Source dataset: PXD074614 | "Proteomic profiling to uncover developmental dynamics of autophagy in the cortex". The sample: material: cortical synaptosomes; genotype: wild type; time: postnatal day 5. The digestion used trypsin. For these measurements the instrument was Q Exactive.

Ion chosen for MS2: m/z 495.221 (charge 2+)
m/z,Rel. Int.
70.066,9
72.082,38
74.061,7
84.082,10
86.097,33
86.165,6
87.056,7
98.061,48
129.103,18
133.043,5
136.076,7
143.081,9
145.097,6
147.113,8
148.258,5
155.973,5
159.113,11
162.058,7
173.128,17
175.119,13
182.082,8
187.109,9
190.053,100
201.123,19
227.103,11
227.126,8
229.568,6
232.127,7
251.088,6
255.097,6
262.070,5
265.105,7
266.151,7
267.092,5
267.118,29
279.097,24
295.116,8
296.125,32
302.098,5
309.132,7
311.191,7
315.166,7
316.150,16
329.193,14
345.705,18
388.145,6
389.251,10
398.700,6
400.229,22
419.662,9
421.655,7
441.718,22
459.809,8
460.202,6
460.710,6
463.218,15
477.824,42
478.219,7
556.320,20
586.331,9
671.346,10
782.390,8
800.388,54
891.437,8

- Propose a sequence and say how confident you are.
  (ac)-M(ox)EDGVAGPR, probability 99%

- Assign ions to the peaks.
  70.066 (immonium P); 72.082 (immonium V); 162.058 (a1); 175.119 (y1); 190.053 (b1); 255.097 (b2-CH4SO); 302.098 (internal-EDG); 329.193 (y3); 400.229 (y4); 463.218 (parent-CH4SO 2+); 556.320 (y6); 671.346 (y7); 800.388 (y8)

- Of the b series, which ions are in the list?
  b1.

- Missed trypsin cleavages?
  No site was missed.

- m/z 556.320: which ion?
  The annotation at m/z 556.320 is y6, which stands for the last 6 residues (GVAGPR), charge 1+.

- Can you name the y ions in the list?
  y1, y3, y4, y6, y7 and y8.